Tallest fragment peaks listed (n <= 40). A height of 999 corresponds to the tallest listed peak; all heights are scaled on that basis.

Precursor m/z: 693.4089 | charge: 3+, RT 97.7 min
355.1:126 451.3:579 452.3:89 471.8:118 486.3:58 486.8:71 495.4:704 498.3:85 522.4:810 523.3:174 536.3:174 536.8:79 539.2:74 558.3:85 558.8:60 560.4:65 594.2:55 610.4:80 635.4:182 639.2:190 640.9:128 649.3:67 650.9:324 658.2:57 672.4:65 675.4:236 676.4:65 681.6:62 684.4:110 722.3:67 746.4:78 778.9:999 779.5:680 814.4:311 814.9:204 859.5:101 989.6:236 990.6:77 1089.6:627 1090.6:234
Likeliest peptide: [+304.2071]-LAAWLTEPEQLAK[+304.2071]
Estimated probability: 0.99
Modifications: a TMTpro tag on the N-terminus and a TMTpro tag on K13; Elemental formula: C84[13C]14H158N18[15N]4O26; Matched intensity: 67%; Protein match: Putative sugar binding secreted protein (KY5_2940, A0A291Q8S2); Residues: 340-352; Residues the ladder does not order: L1-A3, W4-L5, T6-E7, P8-Q10
Fragment matches:
451.3 y(1)
452.3 y(1) M+1
471.8 b(6)-H2O 2+
486.3 y(6)-H2O 2+
495.4 y(6) 2+
522.4 y(2)
523.3 y(2) M+1
536.3 b(7)-H2O 2+
560.4 b(3)
610.4 y(8) 2+
635.4 y(3)
649.3 b(9)-H2O 2+
722.3 b(10) 2+
778.9 b(11) 2+
814.4 b(12) 2+
859.5 b(5)
989.6 y(6)
990.6 y(6) M+1
1089.6 b(7)
1090.6 b(7) M+1

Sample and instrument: The sample was prepared from Streptomyces formicae. Sample conditions: material: whole-cell biomass; medium: SFM agar; time: 5 days growth. Proteins were digested with trypsin. Data were collected with CID fragmentation on Orbitrap Eclipse. Low-resolution MS/MS; allow 0.5 m/z on fragment masses.